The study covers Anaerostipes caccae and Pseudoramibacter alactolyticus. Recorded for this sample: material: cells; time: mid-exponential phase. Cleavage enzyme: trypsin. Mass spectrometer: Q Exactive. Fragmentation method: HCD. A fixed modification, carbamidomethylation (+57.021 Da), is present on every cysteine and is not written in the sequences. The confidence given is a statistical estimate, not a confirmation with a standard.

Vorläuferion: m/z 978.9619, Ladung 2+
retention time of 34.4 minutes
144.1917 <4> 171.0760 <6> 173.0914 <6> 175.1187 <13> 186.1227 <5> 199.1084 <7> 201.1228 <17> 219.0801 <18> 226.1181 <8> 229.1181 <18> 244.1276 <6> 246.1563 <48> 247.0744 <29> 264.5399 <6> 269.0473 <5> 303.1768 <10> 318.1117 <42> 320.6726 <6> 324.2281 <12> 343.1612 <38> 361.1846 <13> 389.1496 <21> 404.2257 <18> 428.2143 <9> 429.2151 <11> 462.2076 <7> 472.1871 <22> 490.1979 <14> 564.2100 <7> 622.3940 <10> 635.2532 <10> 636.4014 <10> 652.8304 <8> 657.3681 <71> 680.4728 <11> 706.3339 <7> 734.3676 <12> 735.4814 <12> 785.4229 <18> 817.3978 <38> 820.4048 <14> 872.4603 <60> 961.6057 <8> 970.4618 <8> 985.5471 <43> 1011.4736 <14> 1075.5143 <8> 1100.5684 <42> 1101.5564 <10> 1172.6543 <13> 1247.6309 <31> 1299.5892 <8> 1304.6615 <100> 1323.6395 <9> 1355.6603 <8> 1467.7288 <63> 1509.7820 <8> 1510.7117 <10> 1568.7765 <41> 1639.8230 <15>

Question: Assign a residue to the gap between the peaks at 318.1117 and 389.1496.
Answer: The residue matching the gap of 71.0379 is alanine (A), residue mass 71.0371.

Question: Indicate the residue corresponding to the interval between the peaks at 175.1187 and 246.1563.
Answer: The gap amounts to 71.0376; the matching residue is alanine (A) at residue mass 71.0371.

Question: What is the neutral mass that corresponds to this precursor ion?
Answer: Using (m/z − 1.00728) × 2, the mass is 1955.909 Da.

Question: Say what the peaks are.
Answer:
y(1)	175.1187
y(2)	246.1563
y(3)	361.1846
y(6)	657.3681
y(7)	785.4229
y(8)	872.4603
y(9)	985.5471
y(10)	1100.5684
y(11)	1247.6309
y(12)	1304.6615
y(12)++	652.8304
y(13)	1467.7288
y(13)++	734.3676
y(14)	1568.7765
y(15)	1639.8230
y(15)++	820.4048
b(2)	247.0744
b(3)	318.1117
b(4)	389.1496
b(5)	490.1979
b(5)-H2O	472.1871
b(6)-H2O	635.2532
a(2)	219.0801
p-NH3++	970.4618
internal AT	173.0914
internal IS	201.1228
internal QP	226.1181
internal DI	229.1181
internal KD	244.1276

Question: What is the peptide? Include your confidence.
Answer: DMAATYGFDISQPAKDAR (0.99)